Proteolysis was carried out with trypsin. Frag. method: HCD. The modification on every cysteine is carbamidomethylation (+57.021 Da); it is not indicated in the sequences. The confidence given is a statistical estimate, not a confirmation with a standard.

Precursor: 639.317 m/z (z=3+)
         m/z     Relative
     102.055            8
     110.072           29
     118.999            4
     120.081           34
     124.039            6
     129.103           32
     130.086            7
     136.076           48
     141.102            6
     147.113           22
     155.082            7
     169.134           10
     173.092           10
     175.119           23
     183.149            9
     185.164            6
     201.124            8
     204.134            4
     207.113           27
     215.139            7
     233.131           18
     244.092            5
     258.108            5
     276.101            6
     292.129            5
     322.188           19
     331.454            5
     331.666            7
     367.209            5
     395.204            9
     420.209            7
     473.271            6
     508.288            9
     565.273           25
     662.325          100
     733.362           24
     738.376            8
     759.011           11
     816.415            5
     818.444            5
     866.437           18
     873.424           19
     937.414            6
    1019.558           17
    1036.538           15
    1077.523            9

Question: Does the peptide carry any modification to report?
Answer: Yes. Modification entry: oxidation on M11.

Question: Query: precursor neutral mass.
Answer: (m/z − 1.00728) × 3 = 1914.929 Da.

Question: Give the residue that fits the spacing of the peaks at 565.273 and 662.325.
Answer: The gap equals 97.052 and corresponds to proline (P), which has a residue mass of 97.053.

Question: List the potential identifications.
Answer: VSAHITEQLGM(ox)APGGEFR
Probability correct: 0.99

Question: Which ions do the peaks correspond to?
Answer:
E immonium	102.055
H immonium	110.072
F immonium	120.081
internal-PG	155.082
y1	175.119
internal-IT	215.139
internal-GGE	244.092
internal-EQ	258.108
internal-GM(ox)A	276.101
y2	322.188
y6^2	331.666
a4	367.209
b4	395.204
b5	508.288
y5	565.273
y6	662.325
y7	733.362
b7	738.376
b8	866.437
y9-CH4SO	873.424
y9	937.414
b10	1036.538